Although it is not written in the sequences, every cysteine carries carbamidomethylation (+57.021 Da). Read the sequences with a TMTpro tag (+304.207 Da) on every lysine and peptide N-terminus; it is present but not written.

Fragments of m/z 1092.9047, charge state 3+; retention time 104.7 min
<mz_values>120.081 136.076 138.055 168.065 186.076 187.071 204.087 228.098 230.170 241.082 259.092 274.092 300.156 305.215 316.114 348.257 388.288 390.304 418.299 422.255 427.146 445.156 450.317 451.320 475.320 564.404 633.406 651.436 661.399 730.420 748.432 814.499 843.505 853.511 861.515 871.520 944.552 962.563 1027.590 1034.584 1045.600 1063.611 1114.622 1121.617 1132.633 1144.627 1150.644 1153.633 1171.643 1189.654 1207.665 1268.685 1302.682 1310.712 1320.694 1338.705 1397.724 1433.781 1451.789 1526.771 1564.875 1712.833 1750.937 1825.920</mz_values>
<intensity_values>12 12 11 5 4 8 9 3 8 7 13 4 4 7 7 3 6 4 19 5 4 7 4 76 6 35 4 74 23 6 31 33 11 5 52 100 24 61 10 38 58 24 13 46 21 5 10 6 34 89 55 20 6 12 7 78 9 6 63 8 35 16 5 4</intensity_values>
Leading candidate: IGWSLTTSGMLLGEEEFSYGYSLK - 0.99
Elemental formula: C138[13C]14H232N28[15N]4O45S | Precursor mass error: +0.0 ppm | Share of listed intensity explained: 90% | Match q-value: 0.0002 | Order taken from the database: G13-E14
Peaks accounted for:
mz,ion
120.081,immonium F
136.076,immonium Y
187.071,int(GE)
241.082,int(EE-H2O)
259.092,int(EE)
300.156,int(LGE)
305.215,intact tag
316.114,int(GEE)
390.304,a(1)
418.299,b(1)
445.156,int(GEEE)
451.320,y(1)
475.320,b(2)
564.404,y(2)
633.406,a(3)
651.436,y(3)
661.399,b(3)
730.420,b(4)-H2O
748.432,b(4)
814.499,y(4)
843.505,b(5)-H2O
853.511,y(5)-H2O
861.515,b(5)
871.520,y(5)
944.552,b(6)-H2O
962.563,b(6)
1034.584,y(6)
1045.600,b(7)-H2O
1063.611,b(7)
1121.617,y(7)
1132.633,b(8)-H2O
1150.644,b(8)
1189.654,b(9)-H2O
1207.665,b(9)
1268.685,y(8)
1310.712,a(10)
1320.694,b(10)-H2O
1338.705,b(10)
1397.724,y(9)
1433.781,b(11)-H2O
1451.789,b(11)
1526.771,y(10)
1564.875,b(12)
1712.833,y(12)
1750.937,b(14)
1825.920,y(13)

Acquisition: The sample derives from Rattus norvegicus. Recorded for this sample: material: hippocampus; time: young adult (8 weeks old at start); tmt mix: ethanol gavage and water gavage rats; fraction: 12. Proteins were digested with trypsin. Mass spectrometer: Q Exactive HF.